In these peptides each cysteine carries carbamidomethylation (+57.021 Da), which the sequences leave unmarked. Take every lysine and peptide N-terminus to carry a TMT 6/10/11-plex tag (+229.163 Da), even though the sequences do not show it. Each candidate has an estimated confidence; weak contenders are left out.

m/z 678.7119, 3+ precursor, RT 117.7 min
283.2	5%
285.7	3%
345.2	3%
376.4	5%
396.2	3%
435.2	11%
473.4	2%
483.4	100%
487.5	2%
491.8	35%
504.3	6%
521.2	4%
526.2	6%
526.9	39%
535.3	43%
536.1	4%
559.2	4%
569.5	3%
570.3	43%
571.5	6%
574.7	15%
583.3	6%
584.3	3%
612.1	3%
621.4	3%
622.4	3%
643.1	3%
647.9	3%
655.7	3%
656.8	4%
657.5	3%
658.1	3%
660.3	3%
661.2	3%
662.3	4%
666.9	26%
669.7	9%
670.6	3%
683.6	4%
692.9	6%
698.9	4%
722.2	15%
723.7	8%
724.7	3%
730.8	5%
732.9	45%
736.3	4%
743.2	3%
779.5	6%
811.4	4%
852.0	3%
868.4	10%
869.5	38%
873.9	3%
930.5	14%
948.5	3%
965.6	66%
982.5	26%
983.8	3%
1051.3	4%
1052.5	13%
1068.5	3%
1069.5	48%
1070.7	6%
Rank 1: TDLYFLSPGQLPQGLR - 0.99
Theoretical neutral mass: 2033.1149 Da; Protein match: ATP-binding cassette sub-family A member 6 (Abca6, Q8K441); Position in protein: 889-904; Species: Mus musculus
Peak annotations: y3 at 345.2 | y5 at 570.3 | y7 at 811.4 | y8 at 868.4 | y9 at 965.6 | y9(2+) at 483.4 | y10 at 1052.5 | y10(2+) at 526.9 | y11(2+) at 583.3 | y12(2+) at 656.8 | b3 at 559.2 | b4 at 722.2 | b5 at 869.5 | b6 at 982.5 | b6(2+) at 491.8 | b7 at 1069.5 | b7(2+) at 535.3 | b11(2+) at 732.9 | b15(2+) at 930.5 | b11-H2O(2+) at 723.7 | y8(2+) or b5(2+) at 435.2 | b7 iso1 at 1070.7

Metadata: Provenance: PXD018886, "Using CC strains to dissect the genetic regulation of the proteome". This sample is of Mus musculus origin. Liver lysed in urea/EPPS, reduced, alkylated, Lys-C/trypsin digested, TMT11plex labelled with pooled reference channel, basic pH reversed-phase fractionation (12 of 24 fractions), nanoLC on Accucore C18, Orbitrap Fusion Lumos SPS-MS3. Sample conditions: material: liver; strain: Collaborative Cross inbred strains (mixed); mixed: 10 Collaborative Cross mice of both sexes plus pooled reference channel. Digestion: trypsin. Fragmentation: CID; instrument: Orbitrap Fusion Lumos. Fragment masses are of low resolution, good to about 0.5 m/z.